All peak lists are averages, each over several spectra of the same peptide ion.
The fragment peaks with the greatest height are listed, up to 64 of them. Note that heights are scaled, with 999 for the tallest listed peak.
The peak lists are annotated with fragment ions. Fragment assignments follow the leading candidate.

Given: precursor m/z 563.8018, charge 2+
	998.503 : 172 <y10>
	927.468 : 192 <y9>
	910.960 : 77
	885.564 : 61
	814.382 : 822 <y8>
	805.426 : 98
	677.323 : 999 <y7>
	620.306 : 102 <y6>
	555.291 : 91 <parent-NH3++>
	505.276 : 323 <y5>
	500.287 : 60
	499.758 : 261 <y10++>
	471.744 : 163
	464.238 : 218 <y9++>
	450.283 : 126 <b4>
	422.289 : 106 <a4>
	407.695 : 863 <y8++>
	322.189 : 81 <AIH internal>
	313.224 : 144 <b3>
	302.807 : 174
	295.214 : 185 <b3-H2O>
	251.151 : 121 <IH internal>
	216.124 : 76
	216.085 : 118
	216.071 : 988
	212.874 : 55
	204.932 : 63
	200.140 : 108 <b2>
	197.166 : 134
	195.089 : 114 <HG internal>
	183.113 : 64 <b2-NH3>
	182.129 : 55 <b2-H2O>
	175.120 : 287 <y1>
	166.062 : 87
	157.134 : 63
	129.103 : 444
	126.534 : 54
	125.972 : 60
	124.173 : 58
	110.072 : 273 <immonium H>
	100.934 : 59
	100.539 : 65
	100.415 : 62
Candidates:
* KAIHGDSSGVR [confident, 99%]
Modified residues: none | Molecular formula: C46H79N17O16 | Calculated mass: 1125.5891 Da | Cleavages seen: 7 of 10

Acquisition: The sample was prepared from Escherichia coli. Fragmentation was carried out by HCD.